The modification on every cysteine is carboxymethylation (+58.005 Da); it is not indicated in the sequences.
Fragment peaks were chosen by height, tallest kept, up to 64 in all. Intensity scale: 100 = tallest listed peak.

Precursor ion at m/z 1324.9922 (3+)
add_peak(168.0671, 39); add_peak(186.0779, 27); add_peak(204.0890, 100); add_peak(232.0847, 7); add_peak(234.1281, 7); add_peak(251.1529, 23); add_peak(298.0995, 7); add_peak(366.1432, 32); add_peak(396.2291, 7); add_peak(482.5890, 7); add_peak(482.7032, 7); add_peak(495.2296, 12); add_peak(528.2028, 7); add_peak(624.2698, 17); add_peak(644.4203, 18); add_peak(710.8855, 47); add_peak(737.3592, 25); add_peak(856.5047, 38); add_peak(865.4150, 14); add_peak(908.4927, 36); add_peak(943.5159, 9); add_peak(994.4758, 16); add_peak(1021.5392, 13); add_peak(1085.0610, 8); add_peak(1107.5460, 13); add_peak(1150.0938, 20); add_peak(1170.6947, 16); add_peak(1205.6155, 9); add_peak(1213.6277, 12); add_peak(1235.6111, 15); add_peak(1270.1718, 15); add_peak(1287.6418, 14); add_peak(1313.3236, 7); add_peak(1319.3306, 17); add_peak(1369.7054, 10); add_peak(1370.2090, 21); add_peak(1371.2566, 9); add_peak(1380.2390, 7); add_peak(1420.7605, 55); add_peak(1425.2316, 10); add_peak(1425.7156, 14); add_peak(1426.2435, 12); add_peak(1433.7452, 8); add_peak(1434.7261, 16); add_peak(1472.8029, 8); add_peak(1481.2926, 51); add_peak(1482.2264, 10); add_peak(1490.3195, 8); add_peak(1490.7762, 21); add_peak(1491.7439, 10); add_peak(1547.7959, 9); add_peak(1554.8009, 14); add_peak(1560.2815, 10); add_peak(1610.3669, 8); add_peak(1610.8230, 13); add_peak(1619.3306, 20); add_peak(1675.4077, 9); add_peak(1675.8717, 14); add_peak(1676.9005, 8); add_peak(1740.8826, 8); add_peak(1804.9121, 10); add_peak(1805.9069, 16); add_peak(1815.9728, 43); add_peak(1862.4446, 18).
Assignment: LHDEEIQELQAQIQEQHVQIDM[+31.9898]DVSKPDLTAALR (40%)
Ion assignments:
add_peak(168.0671, 39) "n/a"; add_peak(186.0779, 27) "n/a"; add_peak(204.0890, 100) "n/a"; add_peak(232.0847, 7) "n/a"; add_peak(234.1281, 7) "n/a"; add_peak(251.1529, 23) "b2+"; add_peak(298.0995, 7) "n/a"; add_peak(366.1432, 32) "n/a"; add_peak(396.2291, 7) "n/a"; add_peak(482.5890, 7) "n/a"; add_peak(482.7032, 7) "n/a"; add_peak(495.2296, 12) "b4+"; add_peak(528.2028, 7) "n/a"; add_peak(624.2698, 17) "b5+"; add_peak(644.4203, 18) "y6+"; add_peak(710.8855, 47) "n/a"; add_peak(737.3592, 25) "b6+"; add_peak(856.5047, 38) "y8+"; add_peak(865.4150, 14) "b7+"; add_peak(908.4927, 36) "n/a"; add_peak(943.5159, 9) "y17-H2O++"; add_peak(994.4758, 16) "b8+"; add_peak(1021.5392, 13) "n/a"; add_peak(1085.0610, 8) "y19++"; add_peak(1107.5460, 13) "b9+"; add_peak(1150.0938, 20) "n/a"; add_peak(1170.6947, 16) "y11+"; add_peak(1205.6155, 9) "b20++"; add_peak(1213.6277, 12) "y21++"; add_peak(1235.6111, 15) "b10+"; add_peak(1270.1718, 15) "y22++"; add_peak(1287.6418, 14) "n/a"; add_peak(1313.3236, 7) "n/a"; add_peak(1319.3306, 17) "prec-NH3+++"; add_peak(1369.7054, 10) "y24++"; add_peak(1370.2090, 21) "y24++ isotope"; add_peak(1371.2566, 9) "n/a"; add_peak(1380.2390, 7) "n/a"; add_peak(1420.7605, 55) "n/a"; add_peak(1425.2316, 10) "y25-NH3++"; add_peak(1425.7156, 14) "n/a"; add_peak(1426.2435, 12) "n/a"; add_peak(1433.7452, 8) "y25++"; add_peak(1434.7261, 16) "b12+"; add_peak(1472.8029, 8) "n/a"; add_peak(1481.2926, 51) "y26-H2O++"; add_peak(1482.2264, 10) "n/a"; add_peak(1490.3195, 8) "n/a"; add_peak(1490.7762, 21) "n/a"; add_peak(1491.7439, 10) "n/a"; add_peak(1547.7959, 9) "b13+"; add_peak(1554.8009, 14) "y27++"; add_peak(1560.2815, 10) "n/a"; add_peak(1610.3669, 8) "n/a"; add_peak(1610.8230, 13) "n/a"; add_peak(1619.3306, 20) "n/a"; add_peak(1675.4077, 9) "y29++"; add_peak(1675.8717, 14) "b14+"; add_peak(1676.9005, 8) "y15+"; add_peak(1740.8826, 8) "n/a"; add_peak(1804.9121, 10) "y16+"; add_peak(1805.9069, 16) "y16+ isotope"; add_peak(1815.9728, 43) "n/a"; add_peak(1862.4446, 18) "n/a".

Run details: In terms of species, the sample is from Sus scrofa. Sample details: material: small intestinal submucosa; treatment: decellularized (commercial). Enzymatic digestion was performed using trypsin. MS/MS acquired on Orbitrap Fusion.